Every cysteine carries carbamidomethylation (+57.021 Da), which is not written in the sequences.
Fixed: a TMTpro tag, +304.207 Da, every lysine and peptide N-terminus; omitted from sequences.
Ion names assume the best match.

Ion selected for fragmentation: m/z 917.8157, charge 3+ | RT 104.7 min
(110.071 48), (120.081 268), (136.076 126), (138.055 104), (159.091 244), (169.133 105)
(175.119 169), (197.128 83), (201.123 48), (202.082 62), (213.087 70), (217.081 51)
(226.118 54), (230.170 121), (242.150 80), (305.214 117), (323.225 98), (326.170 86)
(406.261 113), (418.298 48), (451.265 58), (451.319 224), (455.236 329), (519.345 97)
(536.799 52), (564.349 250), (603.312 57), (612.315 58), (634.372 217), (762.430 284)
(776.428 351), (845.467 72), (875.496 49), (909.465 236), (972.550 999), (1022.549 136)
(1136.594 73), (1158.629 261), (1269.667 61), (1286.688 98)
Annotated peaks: y1 +R at 175.119, y3 +YL at 451.265, y4 +I at 564.349, y6 +PD at 776.428, y7 +V at 875.496, y8 +P at 972.550, y9 +W at 1158.629, y10 +Q at 1286.688, b1 +T at 406.261, b2 +I at 519.345, b3 +D at 634.372, b4 +Q at 762.430, b5 +M[Oxidation] at 909.465, b6 +L at 1022.549, b7 +N at 1136.594, y10-NH3 at 1269.667, b5-CH4SO at 845.467, int(PV-CO) at 169.133, int(PV) at 197.128, int(NS) at 202.082, int(PD) at 213.087, int(SE) at 217.081, int(LQ) at 242.150, int(PDI) at 326.170, imm. Y at 136.076, imm. W at 159.091, cleaved tag at 305.214
Assignment: TIDQM[Oxidation]LNSELQWPVPDIYLR
Reliability: 99%
PTMs: oxidation on M5
Precursor error: -0.8 ppm
Intensity explained: 75%
Cleavages seen: 15 of 19
From protein: Apolipoprotein B-100 (APOB, P04114)
Order not fixed by the main ion series: S8-L10, P15-D16, Y18-L19

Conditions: Sampled organism(s): Homo sapiens. The peptides result from digestion with trypsin. The spectra come from Orbitrap Exploris 480, and fragmentation was by HCD.